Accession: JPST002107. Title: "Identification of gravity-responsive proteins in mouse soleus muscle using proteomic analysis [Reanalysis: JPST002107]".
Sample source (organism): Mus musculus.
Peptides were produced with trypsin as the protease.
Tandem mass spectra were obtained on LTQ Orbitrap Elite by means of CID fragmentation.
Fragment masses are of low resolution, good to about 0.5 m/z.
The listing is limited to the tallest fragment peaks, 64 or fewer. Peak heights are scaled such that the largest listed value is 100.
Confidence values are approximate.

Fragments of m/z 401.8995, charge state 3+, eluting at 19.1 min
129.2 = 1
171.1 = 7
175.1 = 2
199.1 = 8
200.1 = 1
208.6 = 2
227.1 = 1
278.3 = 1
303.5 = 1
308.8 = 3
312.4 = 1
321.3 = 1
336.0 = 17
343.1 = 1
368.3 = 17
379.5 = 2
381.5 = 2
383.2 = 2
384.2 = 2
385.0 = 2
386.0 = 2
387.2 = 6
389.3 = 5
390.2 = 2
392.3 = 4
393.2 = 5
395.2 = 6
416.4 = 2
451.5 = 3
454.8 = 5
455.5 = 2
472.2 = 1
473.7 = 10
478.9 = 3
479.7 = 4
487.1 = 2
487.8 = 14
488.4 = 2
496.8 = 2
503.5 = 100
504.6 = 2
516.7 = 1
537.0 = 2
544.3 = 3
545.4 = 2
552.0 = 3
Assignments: a2 at 171.1, b2 at 199.1, y10+++ at 336.0, y11+++ at 368.3, b4 at 393.2, y4 at 416.4, y9++ at 454.8, y10++ at 503.5, y5 at 544.3, y11++ at 552.0
Best match: TPPPVAPKPGSR [almost certain, 99%]
Mods: none
Chemical formula: C54H90N16O15
Precursor error: -0.4 ppm
Share of listed intensity explained: 62%
Bond coverage: 6 of 11
Source protein: Synaptopodin 2-like protein (Synpo2l, Q8BWB1)
Location: 718-729
Organism: Mus musculus
Observed mass: 1202.677 Da